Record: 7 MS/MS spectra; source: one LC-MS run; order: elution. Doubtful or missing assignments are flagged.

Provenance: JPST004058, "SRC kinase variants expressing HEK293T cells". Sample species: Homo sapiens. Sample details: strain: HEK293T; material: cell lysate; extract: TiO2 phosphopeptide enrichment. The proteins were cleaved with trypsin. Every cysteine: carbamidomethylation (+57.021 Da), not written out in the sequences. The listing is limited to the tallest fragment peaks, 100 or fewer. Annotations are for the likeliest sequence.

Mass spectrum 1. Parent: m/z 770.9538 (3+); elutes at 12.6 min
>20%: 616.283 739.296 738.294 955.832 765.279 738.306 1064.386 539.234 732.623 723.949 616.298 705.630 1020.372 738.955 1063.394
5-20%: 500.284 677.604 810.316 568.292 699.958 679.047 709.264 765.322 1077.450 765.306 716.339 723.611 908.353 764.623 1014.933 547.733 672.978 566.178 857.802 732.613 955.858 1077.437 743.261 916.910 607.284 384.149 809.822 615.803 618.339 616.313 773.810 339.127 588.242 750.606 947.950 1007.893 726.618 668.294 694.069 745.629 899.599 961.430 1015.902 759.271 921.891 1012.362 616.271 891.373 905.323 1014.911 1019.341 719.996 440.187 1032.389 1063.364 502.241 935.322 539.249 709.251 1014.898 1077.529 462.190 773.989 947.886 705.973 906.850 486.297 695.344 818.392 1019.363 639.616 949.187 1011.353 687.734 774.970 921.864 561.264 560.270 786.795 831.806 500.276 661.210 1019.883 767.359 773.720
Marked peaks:
y4	500.28
y7	935.32
y14^2	905.32
y15^2	955.83
y16^2	1019.88
y17^2	1063.39
y17^3	709.26
b13^2	739.30
b17^2	1019.34
y15-H3PO4^2	906.85
y16-NH3^2	1011.35
b4-NH3	384.15
b7-H3PO4	668.29
b14-H3PO4^2	773.81
prec-H3PO4^3	738.29
prec-NH3^3	765.28
Proposed sequence: GQSQTS(ph)PDHRSDTS(ph)S(ph)PEVR
Confidence: outside chance
Not ruled out: GQSQTSPDHRS(ph)DTS(ph)S(ph)PEVR [outside chance]; GQSQTS(ph)PDHRSDT(ph)SS(ph)PEVR [outside chance]; GQSQTSPDHRSDT(ph)S(ph)S(ph)PEVR [outside chance]
Precursor neutral mass: 2309.840 Da

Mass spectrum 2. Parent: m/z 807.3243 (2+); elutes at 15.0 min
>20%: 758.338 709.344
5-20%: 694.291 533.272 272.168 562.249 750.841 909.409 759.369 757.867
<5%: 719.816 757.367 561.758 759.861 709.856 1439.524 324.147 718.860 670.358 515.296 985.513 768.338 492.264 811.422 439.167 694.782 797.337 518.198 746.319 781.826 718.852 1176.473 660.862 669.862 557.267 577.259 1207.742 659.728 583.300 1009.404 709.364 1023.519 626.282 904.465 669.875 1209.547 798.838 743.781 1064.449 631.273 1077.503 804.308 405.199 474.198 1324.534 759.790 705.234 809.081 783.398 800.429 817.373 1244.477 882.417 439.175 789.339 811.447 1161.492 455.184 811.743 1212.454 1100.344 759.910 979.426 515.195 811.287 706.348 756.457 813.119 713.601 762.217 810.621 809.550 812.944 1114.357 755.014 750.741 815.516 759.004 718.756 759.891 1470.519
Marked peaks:
y2	272.17
y3	439.17
y5	705.23
y6	804.31
y8	1100.34
b7	909.41
b11	1439.52
y11-H3PO4^2	694.29
b7-H3PO4	811.42
b9-H3PO4	1077.50
b10-H3PO4	1244.48
prec-H3PO4^2	758.34
Proposed sequence: KKEQS(ph)EVS(ph)VS(ph)PR
Confidence: uncertain
Not ruled out: n/a
Precursor neutral mass: 1612.634 Da

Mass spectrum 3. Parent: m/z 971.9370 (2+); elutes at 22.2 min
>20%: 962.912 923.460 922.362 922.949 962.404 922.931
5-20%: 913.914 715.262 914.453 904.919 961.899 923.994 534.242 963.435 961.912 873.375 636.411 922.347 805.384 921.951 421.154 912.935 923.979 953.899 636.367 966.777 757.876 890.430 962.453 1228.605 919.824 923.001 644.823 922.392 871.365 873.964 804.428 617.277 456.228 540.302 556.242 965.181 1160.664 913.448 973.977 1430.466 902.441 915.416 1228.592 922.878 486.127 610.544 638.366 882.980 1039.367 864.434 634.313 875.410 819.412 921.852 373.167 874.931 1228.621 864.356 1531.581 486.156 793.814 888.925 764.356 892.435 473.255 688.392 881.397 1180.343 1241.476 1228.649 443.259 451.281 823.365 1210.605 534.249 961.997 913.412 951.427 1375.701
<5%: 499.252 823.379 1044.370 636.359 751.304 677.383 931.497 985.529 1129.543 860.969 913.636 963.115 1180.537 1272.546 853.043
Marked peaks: no ion series assigned
Proposed sequence: not identified
Precursor neutral mass: 1941.859 Da

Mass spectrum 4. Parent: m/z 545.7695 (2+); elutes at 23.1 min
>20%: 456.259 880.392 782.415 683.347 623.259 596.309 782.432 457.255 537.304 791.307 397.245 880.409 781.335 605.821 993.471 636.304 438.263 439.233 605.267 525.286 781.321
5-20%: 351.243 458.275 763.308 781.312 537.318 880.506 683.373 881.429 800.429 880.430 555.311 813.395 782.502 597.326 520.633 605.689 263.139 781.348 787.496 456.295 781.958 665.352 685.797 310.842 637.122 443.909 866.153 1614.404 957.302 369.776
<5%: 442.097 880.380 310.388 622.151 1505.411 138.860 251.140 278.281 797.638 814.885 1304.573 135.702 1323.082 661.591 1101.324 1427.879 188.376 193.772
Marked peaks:
y4	456.26
y5	623.26
y7	781.32
y8	880.39
y9	993.47
b4	397.25
y4-NH3	439.23
y5-H3PO4	525.29
y5-H3PO4^2	263.14
y6-H3PO4	596.31
y7-H3PO4	683.35
y7-H2O	763.31
y8-H3PO4	782.42
b6-H3PO4	537.30
Proposed sequence: PIVSAS(ph)PPSR
Confidence: secure
Not ruled out: n/a
Modifications: phosphorylation on S6 | Formula: C44H76N13O17P | Intensity explained: 49% | Precursor neutral mass: 1089.524 Da | Residues whose order the peaks leave open: P7-R10

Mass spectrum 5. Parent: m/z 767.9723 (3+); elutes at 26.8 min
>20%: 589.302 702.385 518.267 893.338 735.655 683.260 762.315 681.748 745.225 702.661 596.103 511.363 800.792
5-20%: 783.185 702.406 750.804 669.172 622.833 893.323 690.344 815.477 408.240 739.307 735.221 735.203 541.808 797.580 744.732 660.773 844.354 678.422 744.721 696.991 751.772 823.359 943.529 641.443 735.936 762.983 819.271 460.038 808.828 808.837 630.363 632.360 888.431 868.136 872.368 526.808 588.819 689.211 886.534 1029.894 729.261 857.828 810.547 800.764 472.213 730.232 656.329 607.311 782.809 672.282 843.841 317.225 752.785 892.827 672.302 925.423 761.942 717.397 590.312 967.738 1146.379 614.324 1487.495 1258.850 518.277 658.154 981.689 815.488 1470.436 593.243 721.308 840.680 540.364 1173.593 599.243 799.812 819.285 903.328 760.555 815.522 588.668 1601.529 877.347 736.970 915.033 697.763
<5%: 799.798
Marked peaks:
y5	518.27
y6	589.30
y7	702.39
y8	815.48
y8^2	408.24
y9	943.53
y11	1173.59
b6	819.29
b12^2	800.76
b14^2	892.83
b5-H3PO4	593.24
b6-H3PO4	721.31
b9-H3PO4	1146.38
b11-NH3	1470.44
b11-H2O^2	735.22
b12-H3PO4^2	751.77
b14-H3PO4^2	843.84
b15-H3PO4^2	872.37
prec-NH3^3	762.32
b14^2 isotope	893.32
Proposed sequence: S(ph)RTS(ph)VQT(ph)EDDQLIAGQSAR
Confidence: uncertain
Not ruled out: S(ph)RT(ph)SVQT(ph)EDDQLIAGQSAR [outside chance]; SRT(ph)S(ph)VQT(ph)EDDQLIAGQSAR [outside chance]
Precursor neutral mass: 2300.895 Da

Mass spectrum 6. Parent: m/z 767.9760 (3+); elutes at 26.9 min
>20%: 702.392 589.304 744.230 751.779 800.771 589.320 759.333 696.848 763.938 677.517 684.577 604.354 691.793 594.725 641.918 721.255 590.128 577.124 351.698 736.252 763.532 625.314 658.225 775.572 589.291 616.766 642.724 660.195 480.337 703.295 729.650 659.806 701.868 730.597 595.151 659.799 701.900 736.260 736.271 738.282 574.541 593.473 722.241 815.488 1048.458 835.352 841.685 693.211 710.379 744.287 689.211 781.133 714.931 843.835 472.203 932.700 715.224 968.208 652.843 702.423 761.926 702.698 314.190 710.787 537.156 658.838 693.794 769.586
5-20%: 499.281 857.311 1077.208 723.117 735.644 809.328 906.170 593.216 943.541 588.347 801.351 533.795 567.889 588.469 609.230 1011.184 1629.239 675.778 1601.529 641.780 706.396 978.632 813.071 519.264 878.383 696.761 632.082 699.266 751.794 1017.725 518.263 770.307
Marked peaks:
y5	518.26
y6	589.30
y7	702.39
y7^2	351.70
y8	815.49
y9	943.54
b11^2	744.23
b12^2	800.77
b13^2	857.31
b12-H3PO4^2	751.78
b14-H3PO4^2	843.84
Proposed sequence: S(ph)RTS(ph)VQT(ph)EDDQLIAGQSAR
Confidence: outside chance
Not ruled out: S(ph)RT(ph)S(ph)VQTEDDQLIAGQSAR [outside chance]; S(ph)RT(ph)SVQT(ph)EDDQLIAGQSAR [outside chance]
Precursor neutral mass: 2300.906 Da

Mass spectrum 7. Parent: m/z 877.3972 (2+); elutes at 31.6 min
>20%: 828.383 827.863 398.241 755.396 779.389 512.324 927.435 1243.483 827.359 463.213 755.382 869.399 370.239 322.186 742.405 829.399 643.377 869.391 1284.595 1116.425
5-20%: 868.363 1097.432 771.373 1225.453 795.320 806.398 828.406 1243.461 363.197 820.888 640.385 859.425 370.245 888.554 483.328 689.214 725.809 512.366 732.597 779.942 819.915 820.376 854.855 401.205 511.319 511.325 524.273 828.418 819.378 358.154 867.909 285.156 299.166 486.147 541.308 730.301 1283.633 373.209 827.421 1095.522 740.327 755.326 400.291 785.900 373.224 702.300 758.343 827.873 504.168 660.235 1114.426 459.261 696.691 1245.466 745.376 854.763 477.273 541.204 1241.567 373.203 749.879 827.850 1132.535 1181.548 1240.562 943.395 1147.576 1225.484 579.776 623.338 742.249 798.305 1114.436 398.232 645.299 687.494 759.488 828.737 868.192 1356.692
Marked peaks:
y7	827.36
y10	1114.43
y11	1243.48
b4	398.24
b5	511.33
b7	755.40
b9	927.44
y11-H2O	1225.45
y14-NH3^2	755.33
b6-NH3	623.34
a4	370.25
a5	483.33
prec-H3PO4^2	828.41
Proposed sequence: INLGLEDDGVADES(ph)VK
Confidence: outside chance
Not ruled out: n/a
Precursor neutral mass: 1752.780 Da